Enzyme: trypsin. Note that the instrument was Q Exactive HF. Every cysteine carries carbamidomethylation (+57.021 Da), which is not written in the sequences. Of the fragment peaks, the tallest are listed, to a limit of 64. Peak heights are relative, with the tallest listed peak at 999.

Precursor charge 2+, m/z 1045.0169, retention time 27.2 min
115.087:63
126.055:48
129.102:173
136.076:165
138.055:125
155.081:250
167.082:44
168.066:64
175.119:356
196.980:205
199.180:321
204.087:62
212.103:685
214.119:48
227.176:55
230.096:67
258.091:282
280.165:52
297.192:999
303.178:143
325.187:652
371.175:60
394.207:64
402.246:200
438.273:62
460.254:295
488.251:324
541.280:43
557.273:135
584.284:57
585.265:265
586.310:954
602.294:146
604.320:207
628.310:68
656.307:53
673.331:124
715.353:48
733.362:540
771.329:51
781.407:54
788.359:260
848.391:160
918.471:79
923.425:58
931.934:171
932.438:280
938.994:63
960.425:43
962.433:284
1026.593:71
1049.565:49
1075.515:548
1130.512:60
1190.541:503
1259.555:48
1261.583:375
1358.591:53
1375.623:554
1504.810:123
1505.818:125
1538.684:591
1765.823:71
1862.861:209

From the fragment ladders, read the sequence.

The precursor ion at m/z 1045.0169 carries charge 2+, so its neutral mass is 2088.019 Da.

For the y series, read from the C-terminus and start from water plus a proton (19.018):
y1 175.119: +156.101 = R
y2 303.178: +128.059 = Q
y3 402.246: +99.068 = V
y? 604.320: +202.074 = maybe A + M, or D + S; order not shown
y? 733.362: +129.042 = E
y? 848.391: +115.029 = D
y? 962.433: +114.042 = N
y? 1075.515: +113.082 = L/I
y? 1190.541: +115.026 = D
y? 1261.583: +71.042 = A
y? 1375.623: +114.040 = N
y? 1538.684: +163.061 = Y
y? 1765.823: +227.139 = maybe A + R, or L/I + N, or Q + V; order not shown
y? 1862.861: +97.038 = P
Taking the last y ion from MH+ leaves 226.17 = perhaps L/I + L/I

Series: b; read from: N-terminus; start: a proton (1.007):
b2 227.176: +226.169 = perhaps L/I + L/I
b? 438.273: +211.097 = maybe N + P; order not shown

Given the precursor mass, the b ion at 438.273 and the y ion at 1765.823 break bonds that are 114.06 apart: perhaps N, or G + G
Given the precursor mass, the b ion at 438.273 and the y ion at 1538.684 break bonds that are 113.08 apart: L/I

Result: (226.169 Da)P(114.06 Da)LYNADLNDE(202.074 Da)VQR, incomplete where a mass is shown. Mass does not tell L from I, so L stands for either.

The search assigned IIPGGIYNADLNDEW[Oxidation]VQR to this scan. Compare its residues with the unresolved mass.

- II: calculated 226.168, observed 226.169
- GG: calculated 114.043, observed 114.06
- W[Oxidation]: calculated 202.074, observed 202.074
Its calculated mass is 2088.028 Da, and the precursor gives 2088.019.

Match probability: 0.90
Matched peaks: y1+ = 175.119; y2+ = 303.178; y3+ = 402.246; y4+ = 604.320; y5+ = 733.362; y6+ = 848.391; y7+ = 962.433; y8+ = 1075.515; y9+ = 1190.541; y10+ = 1261.583; y11+ = 1375.623; y12+ = 1538.684; y15+ = 1765.823; y16+ = 1862.861; y16++ = 931.934; b2+ = 227.176; b5+ = 438.273; y4-H2O+ = 586.310; y5-H2O+ = 715.353; y11-NH3+ = 1358.591; y16-NH3++ = 923.425; a2+ = 199.180; int(PG) = 155.081; int(PGG) = 212.103; int(IPGG) = 325.187; int(PGGIY) = 488.251; int(PGGIYN) = 602.294; imm Y = 136.076; y16++ M+1 = 932.438